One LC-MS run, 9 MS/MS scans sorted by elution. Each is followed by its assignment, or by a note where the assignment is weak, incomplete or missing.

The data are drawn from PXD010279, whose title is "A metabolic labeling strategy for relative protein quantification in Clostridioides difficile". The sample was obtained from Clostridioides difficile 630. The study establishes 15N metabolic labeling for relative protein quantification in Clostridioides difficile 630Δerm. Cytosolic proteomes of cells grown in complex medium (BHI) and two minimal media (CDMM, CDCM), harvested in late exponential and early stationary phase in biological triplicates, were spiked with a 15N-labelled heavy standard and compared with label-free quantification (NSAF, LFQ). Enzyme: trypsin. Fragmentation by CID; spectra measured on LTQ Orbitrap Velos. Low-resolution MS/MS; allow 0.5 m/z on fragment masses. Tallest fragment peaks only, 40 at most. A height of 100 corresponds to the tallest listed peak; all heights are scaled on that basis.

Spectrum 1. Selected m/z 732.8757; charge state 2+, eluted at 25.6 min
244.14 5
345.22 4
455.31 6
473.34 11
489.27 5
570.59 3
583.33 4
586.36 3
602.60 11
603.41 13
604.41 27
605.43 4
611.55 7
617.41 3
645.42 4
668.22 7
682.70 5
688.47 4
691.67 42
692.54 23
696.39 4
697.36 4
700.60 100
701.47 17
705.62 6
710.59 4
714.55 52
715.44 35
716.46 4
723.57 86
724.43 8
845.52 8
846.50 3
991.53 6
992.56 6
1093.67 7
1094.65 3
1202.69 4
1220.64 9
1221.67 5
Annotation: 244.14 y2 +PK | 345.22 y3 +T | 473.34 y4 +K | 645.42 y6 +GD | 845.52 y8 +IS | 992.56 y9 +M(+15.99) | 1093.67 y10 +T | 611.55 y11^2+ +Q | 991.53 b9 | 1220.64 b11 +KT | 1202.69 b11-H2O | 723.57 p-H2O^2+ | 846.50 y8 isotope | 1094.65 y10 isotope
Best hit: ELQTM(+15.99)ISGDKTPK isolated at M+1, probability 0.99
Source protein: ABC-type transport system, sugar-family extracellular solute-binding protein (CD630_25500, Q182N7)
Location: 397-409

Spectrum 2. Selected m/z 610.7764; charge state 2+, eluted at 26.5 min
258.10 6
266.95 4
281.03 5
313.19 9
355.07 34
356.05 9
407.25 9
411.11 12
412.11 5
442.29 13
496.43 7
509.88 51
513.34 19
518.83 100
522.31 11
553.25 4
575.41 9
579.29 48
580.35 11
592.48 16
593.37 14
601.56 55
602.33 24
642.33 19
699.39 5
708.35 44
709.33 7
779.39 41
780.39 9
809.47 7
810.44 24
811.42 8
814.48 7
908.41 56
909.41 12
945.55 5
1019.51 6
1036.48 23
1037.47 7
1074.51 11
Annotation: 407.25 y3 +MEK | 522.31 y4 +N(+0.98) | 579.29 y5 +G | 708.35 y6 +E | 355.07 y6^2+ | 779.39 y7 +A | 908.41 y8 +E | 1036.48 y9 +Q | 518.83 y9^2+ | 575.41 y10^2+ +L | 313.19 b3 +ALQ | 442.29 b4 +E | 513.34 b5 +A | 642.33 b6 +E | 699.39 b7 +G | 814.48 b8 +N(+0.98) | 945.55 b9 +M | 1074.51 b10 +E | 258.10 y2-H2O | 1019.51 y9-NH3 | 509.88 y9-H2O^2+ | 496.43 b5-NH3 | 601.56 p-H2O^2+ | 580.35 y5 isotope | 709.33 y6 isotope | 780.39 y7 isotope | 909.41 y8 isotope | 1037.47 y9 isotope
Best hit: ALQEAEGN(+0.98)MEK, probability 0.99
Source protein: Elongation factor Ts (tsf, Q185S9)
Location: 26-36

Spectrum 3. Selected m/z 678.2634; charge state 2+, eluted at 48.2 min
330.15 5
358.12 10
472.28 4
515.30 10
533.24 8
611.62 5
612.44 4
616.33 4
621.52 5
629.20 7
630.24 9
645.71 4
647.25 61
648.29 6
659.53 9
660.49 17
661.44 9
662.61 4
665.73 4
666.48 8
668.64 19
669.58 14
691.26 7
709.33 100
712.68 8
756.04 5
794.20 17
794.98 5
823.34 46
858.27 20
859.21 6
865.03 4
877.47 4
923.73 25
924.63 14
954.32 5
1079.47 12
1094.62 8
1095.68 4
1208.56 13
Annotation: 709.33 y6 | 823.34 y7 +N | 954.32 y8 +M | 533.24 b4 | 647.25 b5 +N | 1079.47 b9 | 1208.56 b10 +E | 691.26 y6-H2O | 515.30 b4-H2O | 629.20 b5-H2O | 630.24 b5-NH3 | 648.29 b5 isotope
Best hit: WQSMNPN(+0.98)GYEE, probability 0.95
Source protein: UDP-glucose 4-epimerase (galE, Q183E8)
Location: 327-337

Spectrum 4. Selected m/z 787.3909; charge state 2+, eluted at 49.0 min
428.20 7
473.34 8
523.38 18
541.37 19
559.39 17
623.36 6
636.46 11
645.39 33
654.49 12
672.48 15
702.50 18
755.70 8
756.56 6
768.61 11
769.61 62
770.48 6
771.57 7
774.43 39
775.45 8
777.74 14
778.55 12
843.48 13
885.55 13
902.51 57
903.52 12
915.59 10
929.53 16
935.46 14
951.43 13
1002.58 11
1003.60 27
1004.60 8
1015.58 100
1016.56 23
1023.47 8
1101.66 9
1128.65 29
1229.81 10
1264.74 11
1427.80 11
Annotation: 473.34 y3 +YYK | 645.39 y5 +N(+0.98)G | 774.43 y6 +E | 902.51 y7 +Q | 1015.58 y8 +I | 1128.65 y9 +I | 1229.81 y10 +T | 702.50 y12^2+ +SS | 559.39 b6 | 672.48 b7 +I | 929.53 b9 +QE | 1101.66 b11 +N(+0.98)G | 1264.74 b12 +Y | 1427.80 b13 +Y | 885.55 y7-NH3 | 428.20 b5-H2O | 541.37 b6-H2O | 654.49 b7-H2O | 775.45 y6 isotope | 903.52 y7 isotope | 1016.56 y8 isotope
Best hit: GISSTIIQEN(+0.98)GYYK, probability 0.95
Source protein: Sporulation protein (CD630_27170, Q183F0)
Location: 745-758

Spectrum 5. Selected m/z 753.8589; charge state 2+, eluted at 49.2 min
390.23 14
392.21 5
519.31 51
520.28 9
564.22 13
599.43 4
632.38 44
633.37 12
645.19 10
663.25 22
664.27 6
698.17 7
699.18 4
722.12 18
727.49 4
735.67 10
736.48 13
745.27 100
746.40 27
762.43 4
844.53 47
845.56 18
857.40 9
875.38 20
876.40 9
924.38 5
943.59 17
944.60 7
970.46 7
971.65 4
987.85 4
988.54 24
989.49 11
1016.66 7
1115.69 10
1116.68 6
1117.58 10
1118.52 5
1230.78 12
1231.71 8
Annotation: 390.23 y3 +NTR | 519.31 y4 +E | 632.38 y5 +L | 844.53 y7 +VL | 943.59 y8 +V | 1115.69 y10 +GD | 1230.78 y11 +N(+0.98) | 392.21 b3 +M(+15.99)EN(+0.98) | 564.22 b5 +GD | 663.25 b6 +V | 762.43 b7 +V | 875.38 b8 +L | 988.54 b9 +L | 1117.58 b10 +E | 727.49 y6-H2O | 645.19 b6-H2O | 857.40 b8-H2O | 970.46 b9-H2O | 520.28 y4 isotope | 633.37 y5 isotope | 664.27 b6 isotope | 845.56 y7 isotope | 876.40 b8 isotope | 944.60 y8 isotope | 971.65 b9-H2O isotope | 989.49 b9 isotope | 1116.68 y10 isotope | 1118.52 b10 isotope | 1231.71 y11 isotope
Best hit: M(+15.99)EN(+0.98)GDVVLLENTR, probability 0.98
Source protein: Phosphoglycerate kinase (pgk, Q181T8)
Location: 111-123

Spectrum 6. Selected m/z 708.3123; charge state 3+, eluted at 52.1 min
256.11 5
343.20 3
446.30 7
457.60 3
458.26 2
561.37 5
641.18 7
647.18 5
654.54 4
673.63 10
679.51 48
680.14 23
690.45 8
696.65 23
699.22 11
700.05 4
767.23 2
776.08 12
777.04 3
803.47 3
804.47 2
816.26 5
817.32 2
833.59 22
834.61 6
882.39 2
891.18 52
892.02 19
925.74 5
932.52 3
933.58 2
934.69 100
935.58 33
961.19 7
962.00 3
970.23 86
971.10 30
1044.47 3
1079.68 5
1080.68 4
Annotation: 446.30 y4 | 561.37 y5 +N(+0.98) | 690.45 y6 +E | 803.47 y7 +L | 932.52 y8 +E | 1079.68 y9 +F | 654.54 y11^2+ +PM | 776.08 y13^2+ +EN | 833.59 y14^2+ +D | 891.18 y15^2+ +D | 934.69 y16^2+ +S | 970.23 y17^2+ +A | 647.18 y17^3+ | 679.51 y18^3+ +P | 256.11 b3 +SPA | 343.20 b4 +S | 458.26 b5 +D | 816.26 b8 +DEN | 1044.47 b10 +PM | 817.32 b8 isotope | 1080.68 y9 isotope
Best hit: SPASDDENPMFELEN(+0.98)GNKK, probability 0.95
Source protein: (R)-2-hydroxy-4-methylpentanoate CoA-transferase (hadA, Q5U921)
Location: 51-69

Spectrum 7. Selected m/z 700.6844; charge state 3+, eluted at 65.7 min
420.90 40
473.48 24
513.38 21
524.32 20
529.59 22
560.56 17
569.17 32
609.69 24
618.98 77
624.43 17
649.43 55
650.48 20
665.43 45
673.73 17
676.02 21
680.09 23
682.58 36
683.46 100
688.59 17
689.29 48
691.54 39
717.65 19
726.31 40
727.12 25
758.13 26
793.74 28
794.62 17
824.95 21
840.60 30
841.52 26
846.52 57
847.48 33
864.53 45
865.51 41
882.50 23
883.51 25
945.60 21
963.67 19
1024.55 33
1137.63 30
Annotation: 649.43 y5 | 864.53 y7 +NT | 1024.55 b10 | 1137.63 b11 +L | 569.17 b11^2+ | 618.98 b12^2+ +V | 676.02 b13^2+ +N | 726.31 b14^2+ +T | 945.60 y8-H2O | 560.56 b11-H2O^2+ | 717.65 b14-H2O^2+ | 624.43 a6 | 963.67 y8 or b18^2+ | 650.48 y5 isotope
Best hit: KTYDSGN(+0.98)TGVLVNTPVMFR, probability 0.70 or none of these, probability 0.30

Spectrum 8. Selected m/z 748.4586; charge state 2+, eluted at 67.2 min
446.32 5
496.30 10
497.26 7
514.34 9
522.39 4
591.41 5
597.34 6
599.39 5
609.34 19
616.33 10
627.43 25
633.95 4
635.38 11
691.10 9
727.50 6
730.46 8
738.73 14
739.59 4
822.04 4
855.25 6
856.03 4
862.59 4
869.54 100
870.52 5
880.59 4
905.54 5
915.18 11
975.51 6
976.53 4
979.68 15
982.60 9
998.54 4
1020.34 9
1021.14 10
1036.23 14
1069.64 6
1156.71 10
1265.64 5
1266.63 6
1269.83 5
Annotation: 446.32 y4 | 616.33 y6 +AV | 869.54 y9 +PGV | 982.60 y10 +L | 1069.64 y11 +S | 1156.71 y12 +S | 1269.83 y13 +L | 635.38 y13^2+ | 514.34 b5 | 627.43 b6 +L | 880.59 b9 +PGV | 496.30 b5-H2O | 609.34 b6-H2O | 862.59 b9-H2O | 870.52 y9 isotope
Best hit: ILLSSLPGVAVN(+0.98)AIK, probability 0.95
Source protein: DNA-directed RNA polymerase subunit alpha (rpoA, Q18CI5)
Location: 43-57

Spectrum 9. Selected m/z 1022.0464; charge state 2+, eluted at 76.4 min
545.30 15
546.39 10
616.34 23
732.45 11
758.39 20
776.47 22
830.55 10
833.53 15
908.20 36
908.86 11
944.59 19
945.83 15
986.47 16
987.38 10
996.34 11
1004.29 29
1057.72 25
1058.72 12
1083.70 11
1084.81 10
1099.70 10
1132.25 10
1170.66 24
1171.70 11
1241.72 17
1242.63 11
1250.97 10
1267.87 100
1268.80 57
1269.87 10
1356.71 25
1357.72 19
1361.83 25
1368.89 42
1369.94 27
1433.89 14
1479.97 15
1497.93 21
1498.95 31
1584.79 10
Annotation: 545.30 y6 | 616.34 y7 +A | 830.55 y9 +TI | 944.59 y10 +N | 1057.72 y11 +L | 1170.66 y12 +I | 1267.87 y13 +P | 1368.89 y14 +T | 1497.93 y15 +E | 546.39 b5 | 776.47 b7 +ET | 986.47 b9 +PI | 1099.70 b10 +L | 1498.95 b14 | 1479.97 y15-H2O | 758.39 b7-H2O | 987.38 b9 isotope | 1058.72 y11 isotope | 1171.70 y12 isotope | 1268.80 y13 isotope | 1369.94 y14 isotope
Best hit: GFLEVETPILNTIAGGANAR, probability 0.90
Source protein: Lysine--tRNA ligase (lysS, Q181F2)
Location: 198-217